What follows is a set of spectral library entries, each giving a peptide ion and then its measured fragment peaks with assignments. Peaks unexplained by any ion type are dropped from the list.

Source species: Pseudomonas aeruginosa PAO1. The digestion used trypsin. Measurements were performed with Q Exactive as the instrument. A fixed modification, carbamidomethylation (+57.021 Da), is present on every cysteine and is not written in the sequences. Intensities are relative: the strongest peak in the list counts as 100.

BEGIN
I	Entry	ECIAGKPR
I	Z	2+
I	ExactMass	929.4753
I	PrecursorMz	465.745
MZ|Relative|Ion
84.045|4|imm(E-H2O)
84.081|3|imm(K-NH3)
86.097|48|imm(L/I)
102.055|10|a1
112.087|1|imm(R-NH3)
129.066|26|internal-AG
133.043|1|imm(C(cam))
175.119|8|y1
185.128|1|internal-IA
186.123|5|internal-GK
246.127|8|internal-CI-CO
255.145|4|y2-NH3
257.161|2|internal-AGK
262.085|8|a2
264.666|12|y5²⁺
272.070|36|b2-H2O
272.172|28|y2
274.122|3|internal-CI
290.080|45|b2
321.209|13|y6²⁺
385.154|20|b3-H2O
392.709|2|y7-NH3²⁺
400.268|6|y3
401.224|17|y7²⁺
403.164|6|b3
456.193|4|b4-H2O
456.740|49|precursor-H2O²⁺
457.291|55|y4
511.303|3|y5-NH3
528.326|100|y5
641.410|44|y6
END
Certainty: very strong

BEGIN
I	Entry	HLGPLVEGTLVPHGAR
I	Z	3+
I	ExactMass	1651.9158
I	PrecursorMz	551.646
MZ|Relative|Ion
175.119|9|y1
220.621|6|y4²⁺
223.155|10|a2
235.118|6|internal-PH
251.149|12|b2
268.164|6|internal-LGP
269.147|16|y5²⁺
303.177|7|y3
373.711|2|b7²⁺
440.233|6|y4
443.741|10|b9-H2O²⁺
452.749|3|b9²⁺
518.311|11|b5
520.260|6|y5-NH3
537.288|100|y5
617.376|19|b6
636.355|16|y6
746.420|6|b7
749.436|9|y7
803.439|6|b8
886.476|15|b9-H2O
904.487|14|b9
907.509|11|y9
989.573|2|a10
999.559|5|b10-H2O
1017.570|15|b10
1036.557|11|y10
1116.634|7|b11
END
Certainty: very strong

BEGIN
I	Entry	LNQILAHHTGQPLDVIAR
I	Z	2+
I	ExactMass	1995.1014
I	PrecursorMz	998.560
MZ|Relative|Ion
175.119|20|y1
356.192|50|b3
458.309|85|y4
469.276|18|b4
672.364|35|y12²⁺
762.464|16|a7
783.473|53|y7
790.453|36|b7
820.974|16|y15²⁺
927.513|16|b8
968.550|52|y9
989.551|58|precursor-H2O²⁺
1069.600|87|y10
1206.660|100|y11
1213.635|37|b11
1343.730|68|y12
1414.755|37|y13
1415.766|37|y13 13C
1527.836|34|y14
END
Certainty: very strong

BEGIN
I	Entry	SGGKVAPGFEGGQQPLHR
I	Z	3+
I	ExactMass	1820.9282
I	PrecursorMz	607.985
MZ|Relative|Ion
175.120|44|y1
186.123|6|internal-GK
243.109|9|internal-GGQ
261.662|7|y4²⁺
312.176|15|y2
325.189|7|internal-VAPG
411.237|9|b5-H2O
429.246|22|b5
431.191|6|internal-PGFE
446.743|8|y8²⁺
500.285|34|b6
502.257|6|y9-H2O²⁺
522.317|100|y4
650.373|20|y5
654.357|43|b8
661.835|36|y12²⁺
697.352|19|y13²⁺
801.438|29|b9
835.460|20|y7
875.449|7|y8-NH3
892.478|53|y8
930.468|6|b10
1003.524|9|y9-H2O
1021.526|23|y9
END
Certainty: very strong

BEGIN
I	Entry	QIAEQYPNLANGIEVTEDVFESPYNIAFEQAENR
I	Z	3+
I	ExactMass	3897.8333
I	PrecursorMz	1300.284
MZ|Relative|Ion
289.161|17|y2
325.186|6|internal-PNL
329.145|7|internal-AEQ
346.123|8|internal-TED
375.165|8|internal-YPN
418.200|13|y3
442.226|6|b4
445.191|5|internal-VTED
489.241|8|y4
553.262|7|b5-NH3
559.283|8|internal-PYNIA
617.301|29|y5
715.341|16|b6-H2O
716.329|19|b6-NH3
726.345|6|y12²⁺
733.349|31|b6
746.347|31|y6
769.861|6|y13²⁺
893.410|48|y7
964.449|85|y8
1040.510|12|b9-NH3
1057.523|14|b9
1077.536|21|y9
1128.567|21|b10
1191.576|21|y10
1354.634|8|y11
1395.693|6|b13-NH3
1434.679|5|y12-NH3
1451.689|100|y12
1521.697|6|y13-NH3
1538.723|71|y13
1541.749|6|b14
1640.831|6|b15
1667.746|27|y14
1668.756|35|y14 13C
1814.825|33|y15
1815.837|48|y15 13C
2258.980|5|y19
END
Certainty: very strong